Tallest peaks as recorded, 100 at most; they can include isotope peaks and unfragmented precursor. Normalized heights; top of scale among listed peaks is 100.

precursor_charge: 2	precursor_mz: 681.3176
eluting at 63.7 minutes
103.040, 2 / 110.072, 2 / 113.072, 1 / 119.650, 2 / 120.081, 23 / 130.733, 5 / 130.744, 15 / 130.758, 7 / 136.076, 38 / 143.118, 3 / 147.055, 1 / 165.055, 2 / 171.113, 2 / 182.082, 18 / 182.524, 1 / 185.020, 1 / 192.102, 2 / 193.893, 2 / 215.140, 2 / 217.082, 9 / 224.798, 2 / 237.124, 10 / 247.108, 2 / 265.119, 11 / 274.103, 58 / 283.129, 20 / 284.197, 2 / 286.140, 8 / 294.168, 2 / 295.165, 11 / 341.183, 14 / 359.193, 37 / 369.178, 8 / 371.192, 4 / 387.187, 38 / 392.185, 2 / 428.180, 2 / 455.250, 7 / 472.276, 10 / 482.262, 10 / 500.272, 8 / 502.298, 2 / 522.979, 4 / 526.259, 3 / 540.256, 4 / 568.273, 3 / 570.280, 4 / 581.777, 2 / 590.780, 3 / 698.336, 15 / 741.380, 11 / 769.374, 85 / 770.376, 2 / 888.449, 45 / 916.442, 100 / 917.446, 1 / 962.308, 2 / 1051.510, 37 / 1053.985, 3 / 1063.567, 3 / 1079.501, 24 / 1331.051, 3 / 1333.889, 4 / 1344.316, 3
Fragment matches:
y1 +Y 182.082
y2 +T 283.129
b2 +HR 294.168
b4 +FE 570.280
b5 +Q 698.336
b6 +A 769.374
b7 +F 916.442
b8 +Y 1079.501
b8²⁺ 540.256
b9²⁺ +T 590.780
y2-H2O 265.119
y3-H2O 428.180
b9-H2O²⁺ 581.777
a6 741.380
a7 888.449
a8 1051.510
imm. H 110.072
imm. F 120.081
imm. Y 136.076
b6 M+1 770.376
b7 M+1 917.446
Match: HRFEQAFYTY (firm, 99%)
Share of listed intensity explained: 58% | Bond coverage: 7 of 9 | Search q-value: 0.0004 | Neutral mass: 1360.621 Da | Order taken from the database: H1-R2, F3-E4

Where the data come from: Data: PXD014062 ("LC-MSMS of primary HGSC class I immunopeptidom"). Derived from Homo sapiens. Experimental condition: material: ovarian tumor tissue; clinical group: high-grade serous ovarian carcinoma; extract: MHC class I immunoprecipitated peptides (W6/32). Protease treatment was omitted before the peptides were measured. Run on Q Exactive HF.